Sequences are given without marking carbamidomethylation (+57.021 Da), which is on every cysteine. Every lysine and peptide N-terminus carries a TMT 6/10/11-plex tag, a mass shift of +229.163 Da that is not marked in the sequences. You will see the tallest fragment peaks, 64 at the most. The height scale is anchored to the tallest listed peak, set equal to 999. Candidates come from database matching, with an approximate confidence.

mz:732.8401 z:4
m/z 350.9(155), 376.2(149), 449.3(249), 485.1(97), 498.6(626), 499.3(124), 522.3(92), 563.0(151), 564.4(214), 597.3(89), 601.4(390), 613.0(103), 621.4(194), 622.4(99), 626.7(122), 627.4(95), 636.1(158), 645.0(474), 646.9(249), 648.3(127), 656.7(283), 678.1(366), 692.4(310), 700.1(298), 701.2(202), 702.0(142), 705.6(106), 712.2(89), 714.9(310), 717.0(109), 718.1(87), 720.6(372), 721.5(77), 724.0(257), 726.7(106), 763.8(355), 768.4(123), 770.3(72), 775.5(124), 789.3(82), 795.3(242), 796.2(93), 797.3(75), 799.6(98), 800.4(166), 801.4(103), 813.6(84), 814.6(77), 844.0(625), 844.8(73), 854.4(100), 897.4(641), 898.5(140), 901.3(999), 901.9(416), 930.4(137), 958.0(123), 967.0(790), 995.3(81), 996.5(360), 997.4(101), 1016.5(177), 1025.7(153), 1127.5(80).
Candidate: DYIFEVMDCSM[+15.9949]PLIGEHQVEDR
How sure: 90%
Mods: oxidation on M11; Chemical formula: C123[13C]4H195N30[15N]O42S3; Calculated mass: 2927.3343 Da; Error: -1.0 ppm; Cleavages seen: 9 of 21; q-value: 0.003; Protein match: Synapsin-2 (SYN2, Q92777); Position in protein: 382-403; Order not shown by the fragments: D1-I3, P12-R22
Fragment annotation: 646.9 y11++, 720.6 y12++, 763.8 y13++, 844.0 y14++, 901.3 y15++, 601.4 y15+++, 967.0 y16++, 645.0 y16+++, 1016.5 y17++, 678.1 y17+++, 770.3 y19+++, 621.4 b3, 768.4 b4, 897.4 b5, 996.5 b6, 1127.5 b7, 622.4 b3 isotope, 898.5 b5 isotope, 997.4 b6 isotope

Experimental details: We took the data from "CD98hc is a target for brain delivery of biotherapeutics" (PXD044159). Sample source (organism): Homo sapiens. The proteins had been digested by trypsin. Acquisition details: instrument Orbitrap Fusion, fragmentation CID. Fragment masses are of low resolution, good to about 0.5 m/z.